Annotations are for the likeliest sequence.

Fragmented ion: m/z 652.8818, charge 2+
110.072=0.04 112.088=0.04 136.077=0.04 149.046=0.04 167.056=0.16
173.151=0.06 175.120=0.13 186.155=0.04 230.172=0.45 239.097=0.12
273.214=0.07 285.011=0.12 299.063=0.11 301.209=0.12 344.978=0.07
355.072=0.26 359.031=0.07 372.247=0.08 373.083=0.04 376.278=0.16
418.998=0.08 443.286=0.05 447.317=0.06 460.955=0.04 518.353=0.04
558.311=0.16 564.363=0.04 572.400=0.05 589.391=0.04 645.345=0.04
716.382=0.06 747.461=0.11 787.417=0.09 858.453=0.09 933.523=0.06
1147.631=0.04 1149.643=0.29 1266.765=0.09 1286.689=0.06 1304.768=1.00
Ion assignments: y1 +K(tmt) 376.278, y2 +A 447.317, y3 +A 518.353, y4 +A 589.391, y6 +SA 747.461, y8 +AD 933.523, b1 +(tmt)-A 301.209, b2 +A 372.247, b3 +A 443.286, b4 +D 558.311, b5 +S 645.345, b6 +A 716.382, b7 +A 787.417, b8 +A 858.453, a1 273.214, p 1304.768, intact tag 230.172
Peptide matches:
1. (tmt)-AAADSAAAAK(tmt) - confident
Chemical formula: C50[13C]8H99N13[15N]2O18 | Theoretical neutral mass: 1303.7502 Da | Backbone bonds with an ion: 9 of 9 | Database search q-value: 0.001 | Species: Cupriavidus necator | Observed mass: 1303.749 Da | Order not shown by the fragments: none

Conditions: Derived from Cupriavidus necator H16. Experimental condition: strain: H16; material: cells. Enzymatic digestion was performed using trypsin. Run on Q Exactive. Fragment m/z values are singly charged equivalents where a charge could be assigned, and as recorded otherwise.